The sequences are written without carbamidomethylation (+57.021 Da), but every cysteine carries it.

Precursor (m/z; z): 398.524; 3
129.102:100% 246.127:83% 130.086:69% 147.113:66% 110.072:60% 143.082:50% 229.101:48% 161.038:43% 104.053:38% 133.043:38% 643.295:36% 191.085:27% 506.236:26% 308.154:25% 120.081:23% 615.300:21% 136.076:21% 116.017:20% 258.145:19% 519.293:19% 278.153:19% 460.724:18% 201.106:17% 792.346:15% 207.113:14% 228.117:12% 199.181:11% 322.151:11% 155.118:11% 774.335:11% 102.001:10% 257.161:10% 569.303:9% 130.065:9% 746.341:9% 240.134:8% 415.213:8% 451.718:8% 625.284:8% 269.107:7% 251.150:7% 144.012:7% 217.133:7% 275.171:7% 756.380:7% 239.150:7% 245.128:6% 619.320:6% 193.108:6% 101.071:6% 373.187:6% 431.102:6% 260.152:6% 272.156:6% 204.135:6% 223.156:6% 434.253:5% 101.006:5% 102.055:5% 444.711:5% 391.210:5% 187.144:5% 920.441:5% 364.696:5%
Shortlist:
#1 CISFRDHMK, 99%
Elemental formula: C50H80N16O14S2
Calculated monoisotopic mass: 1192.5481 Da
Backbone bonds with an ion: 4 of 8
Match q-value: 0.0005
Residues the ladder does not order: C1-I2, S3-D6
Explained peaks:
129.102:100% [y(1)-H2O] 246.127:83% [a(2)] 130.086:69% [y(1)-NH3] 147.113:66% [y(1)] 110.072:60% [imm. H] 143.082:50% [?] 229.101:48% [?] 161.038:43% [?] 104.053:38% [imm. M] 133.043:38% [a(1)] 643.295:36% [?] 191.085:27% [?] 506.236:26% [int(SFRD)] 308.154:25% [?] 120.081:23% [imm. F] 615.300:21% [?] 136.076:21% [?] 116.017:20% [?] 258.145:19% [?] 519.293:19% [?] 278.153:19% [y(2)] 460.724:18% [y(7)^2] 201.106:17% [?] 792.346:15% [?] 207.113:14% [?] 228.117:12% [?] 199.181:11% [?] 322.151:11% [?] 155.118:11% [?] 774.335:11% [?] 102.001:10% [?] 257.161:10% [?] 569.303:9% [?] 130.065:9% [?] 746.341:9% [?] 240.134:8% [?] 415.213:8% [y(3)] 451.718:8% [y(7)-H2O^2] 625.284:8% [?] 269.107:7% [?] 251.150:7% [?] 144.012:7% [?] 217.133:7% [?] 275.171:7% [?] 756.380:7% [?] 239.150:7% [?] 245.128:6% [?] 619.320:6% [?] 193.108:6% [?] 101.071:6% [?] 373.187:6% [?] 431.102:6% [?] 260.152:6% [?] 272.156:6% [?] 204.135:6% [?] 223.156:6% [?] 434.253:5% [?] 101.006:5% [?] 102.055:5% [?] 444.711:5% [?] 391.210:5% [int(SFR)] 187.144:5% [?] 920.441:5% [y(7)] 364.696:5% [?]

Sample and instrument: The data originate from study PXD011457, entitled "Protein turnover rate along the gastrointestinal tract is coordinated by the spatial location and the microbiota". The sample was obtained from Mus musculus. Digestion: trypsin. The spectra were recorded with HCD fragmentation.